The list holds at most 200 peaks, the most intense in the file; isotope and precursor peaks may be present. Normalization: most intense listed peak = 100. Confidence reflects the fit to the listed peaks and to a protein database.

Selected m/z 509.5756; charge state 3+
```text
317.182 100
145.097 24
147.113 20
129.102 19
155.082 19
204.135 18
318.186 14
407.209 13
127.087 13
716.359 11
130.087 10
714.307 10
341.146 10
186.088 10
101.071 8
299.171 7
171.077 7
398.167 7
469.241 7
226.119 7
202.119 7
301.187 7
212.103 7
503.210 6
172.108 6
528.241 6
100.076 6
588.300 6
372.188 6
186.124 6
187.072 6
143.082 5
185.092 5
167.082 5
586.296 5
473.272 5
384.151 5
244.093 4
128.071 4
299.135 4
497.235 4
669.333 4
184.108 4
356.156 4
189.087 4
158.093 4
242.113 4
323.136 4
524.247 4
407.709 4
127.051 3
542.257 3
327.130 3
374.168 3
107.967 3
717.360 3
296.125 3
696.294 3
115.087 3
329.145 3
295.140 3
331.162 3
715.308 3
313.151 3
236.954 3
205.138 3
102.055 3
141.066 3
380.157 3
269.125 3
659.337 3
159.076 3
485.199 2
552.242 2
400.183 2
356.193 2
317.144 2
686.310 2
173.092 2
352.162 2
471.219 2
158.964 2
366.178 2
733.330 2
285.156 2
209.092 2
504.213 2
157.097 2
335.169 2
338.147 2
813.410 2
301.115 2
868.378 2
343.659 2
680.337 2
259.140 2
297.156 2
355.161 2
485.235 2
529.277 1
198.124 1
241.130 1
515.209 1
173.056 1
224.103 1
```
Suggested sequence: unknown
Precursor neutral mass: 1525.705 Da

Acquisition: Sample source (organism): Homo sapiens. Sample conditions: material: Achilles tendon; extract: fascicle (laser capture). Protease for the digest: trypsin. Source instrument: Q Exactive.